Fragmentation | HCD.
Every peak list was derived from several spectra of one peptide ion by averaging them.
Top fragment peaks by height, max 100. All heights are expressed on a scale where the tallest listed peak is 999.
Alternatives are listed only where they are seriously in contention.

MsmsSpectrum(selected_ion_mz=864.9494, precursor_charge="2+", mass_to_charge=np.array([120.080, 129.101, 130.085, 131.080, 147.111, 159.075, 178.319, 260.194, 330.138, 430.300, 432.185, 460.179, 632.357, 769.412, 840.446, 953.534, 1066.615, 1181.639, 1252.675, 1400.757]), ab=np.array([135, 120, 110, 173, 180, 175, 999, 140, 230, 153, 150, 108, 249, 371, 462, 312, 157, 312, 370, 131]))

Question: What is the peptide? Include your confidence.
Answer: SAGNFADLLAHSDGLIK
Reliability: almost certain

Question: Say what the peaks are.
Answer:
| m/z | ion |
|---|---|
| 120.080 | imm. F |
| 129.101 | y1-18 |
| 130.085 | y1-17 |
| 131.080 | a2 |
| 147.111 | y1 |
| 159.075 | b2 |
| 260.194 | y2 |
| 330.138 | b4 |
| 430.300 | y4 |
| 460.179 | b5-17 |
| 632.357 | y6 |
| 769.412 | y7 |
| 840.446 | y8 |
| 953.534 | y9 |
| 1066.615 | y10 |
| 1181.639 | y11 |
| 1252.675 | y12 |

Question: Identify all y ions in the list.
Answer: y1, y2, y4, y6, y7, y8, y9, y10, y11 and y12.